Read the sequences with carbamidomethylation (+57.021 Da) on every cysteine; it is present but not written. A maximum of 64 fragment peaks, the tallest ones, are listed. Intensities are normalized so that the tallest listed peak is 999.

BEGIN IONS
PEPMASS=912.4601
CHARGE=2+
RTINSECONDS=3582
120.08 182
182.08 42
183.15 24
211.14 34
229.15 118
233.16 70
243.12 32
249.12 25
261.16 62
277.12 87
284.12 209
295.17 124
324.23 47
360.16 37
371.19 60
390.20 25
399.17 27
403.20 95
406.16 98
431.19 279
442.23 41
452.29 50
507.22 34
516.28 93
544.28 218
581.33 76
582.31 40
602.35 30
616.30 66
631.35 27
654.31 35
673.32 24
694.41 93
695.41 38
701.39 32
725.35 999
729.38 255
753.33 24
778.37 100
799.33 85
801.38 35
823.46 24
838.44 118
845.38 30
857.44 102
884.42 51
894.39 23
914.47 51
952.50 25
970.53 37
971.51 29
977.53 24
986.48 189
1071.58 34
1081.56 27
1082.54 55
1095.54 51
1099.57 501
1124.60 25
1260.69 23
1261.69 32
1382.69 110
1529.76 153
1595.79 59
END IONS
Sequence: FEEPLLQEIPGEFIY
Confidence: 99%
Mods: none
Monoisotopic mass: 1822.9029 Da
Bond coverage: 10 of 14
Fragment assignments: 120.08 is imm F | 182.08 is y1 | 183.15 is int(PL-CO) | 211.14 is int(PL) | 233.16 is int(FI-CO) | 249.12 is a2 | 261.16 is int(FI) | 277.12 is b2 | 284.12 is int(PGE) | 295.17 is y2 | 324.23 is int(PLL) | 371.19 is int(LQE) | 390.20 is int(EFI) | 406.16 is b3 | 431.19 is int(PGEF) | 442.23 is y3 | 452.29 is int(PLLQ) | 544.28 is int(PGEFI) | 581.33 is int(PLLQE) | 616.30 is b5 | 694.41 is int(PLLQEI) | 701.39 is a6 | 725.35 is y6 | 729.38 is b6 | 838.44 is y7 | 857.44 is b7 | 986.48 is b8 | 1071.58 is a9 | 1081.56 is b9-H2O | 1082.54 is b9-NH3 | 1095.54 is y9 | 1099.57 is b9 | 1382.69 is b12 | 1529.76 is b13

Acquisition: Experimental condition: run type: standard. Fragmentation method: HCD. Sample: chemically synthesised peptides.